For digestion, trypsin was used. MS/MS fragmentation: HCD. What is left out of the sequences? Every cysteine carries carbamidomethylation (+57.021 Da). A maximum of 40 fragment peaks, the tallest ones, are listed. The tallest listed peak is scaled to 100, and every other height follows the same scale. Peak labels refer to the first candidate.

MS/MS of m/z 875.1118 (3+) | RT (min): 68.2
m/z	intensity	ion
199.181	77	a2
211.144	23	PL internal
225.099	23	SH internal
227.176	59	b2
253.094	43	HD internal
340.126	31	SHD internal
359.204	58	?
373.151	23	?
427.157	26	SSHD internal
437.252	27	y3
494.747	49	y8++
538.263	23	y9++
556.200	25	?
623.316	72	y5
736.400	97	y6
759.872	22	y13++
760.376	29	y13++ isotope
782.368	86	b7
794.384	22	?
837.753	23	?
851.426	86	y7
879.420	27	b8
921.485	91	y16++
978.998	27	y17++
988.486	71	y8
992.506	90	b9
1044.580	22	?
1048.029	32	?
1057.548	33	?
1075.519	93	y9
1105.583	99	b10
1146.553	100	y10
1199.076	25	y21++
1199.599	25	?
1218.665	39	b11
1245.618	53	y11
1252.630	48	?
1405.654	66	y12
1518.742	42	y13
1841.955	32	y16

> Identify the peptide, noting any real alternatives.
LLESSHDPLILCVASHDIGEYVR
Chance of being right: 0.99

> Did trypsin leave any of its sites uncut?
None were missed.

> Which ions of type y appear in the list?
y3, y5, y6, y7, y8, y9, y10, y11, y12, y13, y16, y17 and y21.